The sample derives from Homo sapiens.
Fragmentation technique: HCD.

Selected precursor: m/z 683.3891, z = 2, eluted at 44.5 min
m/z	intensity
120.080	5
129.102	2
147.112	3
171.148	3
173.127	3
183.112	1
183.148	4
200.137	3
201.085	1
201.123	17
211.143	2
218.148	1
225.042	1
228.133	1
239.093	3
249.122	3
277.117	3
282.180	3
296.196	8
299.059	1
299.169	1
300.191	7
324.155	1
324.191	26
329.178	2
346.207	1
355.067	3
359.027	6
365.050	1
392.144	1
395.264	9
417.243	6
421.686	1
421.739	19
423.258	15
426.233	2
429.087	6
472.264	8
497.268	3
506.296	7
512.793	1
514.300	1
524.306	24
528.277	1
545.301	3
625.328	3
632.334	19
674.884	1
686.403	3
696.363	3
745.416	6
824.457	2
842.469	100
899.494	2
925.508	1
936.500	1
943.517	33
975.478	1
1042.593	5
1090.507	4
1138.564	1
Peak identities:
y1	147.11
y2	218.15
y3	346.21
y4	417.24
y5	545.30
y6	632.33
y7	745.42
y8	842.47
y8++	421.74
y9	943.52
y9++	472.26
y10	1042.59
b3	324.19
b4	423.26
b5	524.31
y1-H2O	129.10
y2-H2O	200.14
y2-NH3	201.12
y3-NH3	329.18
y5-NH3	528.28
y8-H2O	824.46
y9-H2O	925.51
y10-H2O++	512.79
b5-H2O	506.30
a3	296.20
a4	395.26
internal PI-CO	183.15
internal PI	211.14
internal VVT-H2O	282.18
internal VVT	300.19
internal PISQ	426.23
internal PISQA	497.27
internal PISQAQ	625.33
Suggested sequence: [Gln->pyro-Glu]-QLVVTPISQAQAK
Probability correct: 0.99
Competing matches: none close
Error: -2.0 ppm
Matched intensity: 84%
Bonds covered: 10 of 12
Organism: Homo sapiens
Neutral mass: 1364.764 Da
Order taken from the database: Q1-V3